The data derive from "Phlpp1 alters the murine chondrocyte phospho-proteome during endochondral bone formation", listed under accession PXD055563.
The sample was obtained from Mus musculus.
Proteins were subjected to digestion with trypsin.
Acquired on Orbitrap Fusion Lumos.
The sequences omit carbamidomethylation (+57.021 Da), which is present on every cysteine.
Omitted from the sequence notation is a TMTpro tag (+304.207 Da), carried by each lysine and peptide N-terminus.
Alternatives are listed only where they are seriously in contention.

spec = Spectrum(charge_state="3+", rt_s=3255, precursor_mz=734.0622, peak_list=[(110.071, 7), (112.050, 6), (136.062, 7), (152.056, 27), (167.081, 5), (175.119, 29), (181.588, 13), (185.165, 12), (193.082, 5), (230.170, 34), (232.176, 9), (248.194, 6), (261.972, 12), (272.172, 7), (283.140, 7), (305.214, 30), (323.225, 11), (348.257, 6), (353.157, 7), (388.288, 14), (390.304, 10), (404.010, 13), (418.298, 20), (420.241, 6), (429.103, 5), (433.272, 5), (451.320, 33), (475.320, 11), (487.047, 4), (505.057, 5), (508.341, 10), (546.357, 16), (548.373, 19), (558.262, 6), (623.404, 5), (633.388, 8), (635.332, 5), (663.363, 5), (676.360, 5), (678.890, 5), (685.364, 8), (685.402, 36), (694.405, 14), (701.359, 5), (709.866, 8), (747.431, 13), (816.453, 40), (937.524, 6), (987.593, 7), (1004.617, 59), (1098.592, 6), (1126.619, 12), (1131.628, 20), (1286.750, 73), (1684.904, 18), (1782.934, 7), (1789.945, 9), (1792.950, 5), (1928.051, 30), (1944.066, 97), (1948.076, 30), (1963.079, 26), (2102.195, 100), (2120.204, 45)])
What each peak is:
1286.750 y9
1004.617 y6
816.453 b6-H3PO4
305.214 cleaved tag
175.119 y1
418.298 b1
1684.904 y14-H3PO4
546.357 b3
747.431 b5
475.320 b2
390.304 a1
633.388 b4
987.593 y6-NH3
283.140 int PGQ
1098.592 b9-H3PO4
Candidate peptides:
1) LGASNS[Phospho]PGQPNSVKR (confident, 99%)
Modifications: phosphorylation on S6; Error: -0.5 ppm; Explained intensity: 31%; Bonds covered: 8 of 14; Species: Mus musculus; Measured neutral mass: 2199.165 Da; Residues the ladder does not order: P7-Q9, P10-K14